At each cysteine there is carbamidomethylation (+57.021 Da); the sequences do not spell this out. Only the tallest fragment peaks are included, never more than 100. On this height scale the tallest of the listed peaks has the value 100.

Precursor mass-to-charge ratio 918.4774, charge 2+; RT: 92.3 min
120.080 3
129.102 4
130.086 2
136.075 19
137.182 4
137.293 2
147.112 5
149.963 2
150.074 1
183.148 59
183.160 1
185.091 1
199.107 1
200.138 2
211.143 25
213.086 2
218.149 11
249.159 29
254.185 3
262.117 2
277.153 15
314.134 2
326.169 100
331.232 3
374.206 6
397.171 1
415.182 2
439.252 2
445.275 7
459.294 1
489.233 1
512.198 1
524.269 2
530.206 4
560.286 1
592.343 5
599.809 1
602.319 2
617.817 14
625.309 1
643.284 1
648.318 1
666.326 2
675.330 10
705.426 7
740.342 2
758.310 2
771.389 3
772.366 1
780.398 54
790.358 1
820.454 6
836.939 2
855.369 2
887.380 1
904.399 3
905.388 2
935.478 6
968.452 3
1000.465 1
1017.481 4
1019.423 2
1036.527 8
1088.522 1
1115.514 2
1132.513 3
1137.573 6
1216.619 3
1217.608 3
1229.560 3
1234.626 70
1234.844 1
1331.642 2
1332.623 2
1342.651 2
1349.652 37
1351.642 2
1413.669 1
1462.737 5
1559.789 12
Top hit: YLPIDPTTDDLFNIAK
Match probability: 99%
Formula: C85H130N18O27
Calculated monoisotopic mass: 1834.9353 Da
Error: +2.7 ppm
Intensity explained: 90%
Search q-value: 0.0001
Observed mass: 1834.940 Da
Annotated peaks: 147.112 [y1 +K], 218.149 [y2 +A], 331.232 [y3 +I], 445.275 [y4 +N], 592.343 [y5 +F], 705.426 [y6 +L], 820.454 [y7 +D], 935.478 [y8 +D], 1036.527 [y9 +T], 1137.573 [y10 +T], 1234.626 [y11 +P], 617.817 [y11 2+], 1349.652 [y12 +D], 675.330 [y12 2+], 1462.737 [y13 +I], 1559.789 [y14 +P], 780.398 [y14 2+], 836.939 [y15 2+ +L], 277.153 [b2 +YL], 374.206 [b3 +P], 602.319 [b5 +ID], 129.102 [y1-H2O], 130.086 [y1-NH3], 200.138 [y2-H2O], 560.286 [y10-H2O 2+], 1216.619 [y11-H2O], 1217.608 [y11-NH3], 1331.642 [y12-H2O], 1332.623 [y12-NH3], 666.326 [y12-H2O 2+], 771.389 [y14-H2O 2+], 249.159 [a2], 183.148 [LP-CO internal], 185.091 [DP-CO internal], 199.107 [PT internal], 211.143 [LP internal], 213.086 [DP internal], 262.117 [FN internal], 314.134 [DPT internal], 326.169 [PID internal], 415.182 [DPTT internal], 439.252 [LPID internal], 524.269 [PIDPT internal], 530.206 [PTTDD internal], 120.080 [imm. F], 136.075 [imm. Y]

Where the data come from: The sample under study is from Marchantia polymorpha. The sample was digested using trypsin. Recorded with HCD fragmentation (instrument: Q Exactive Plus).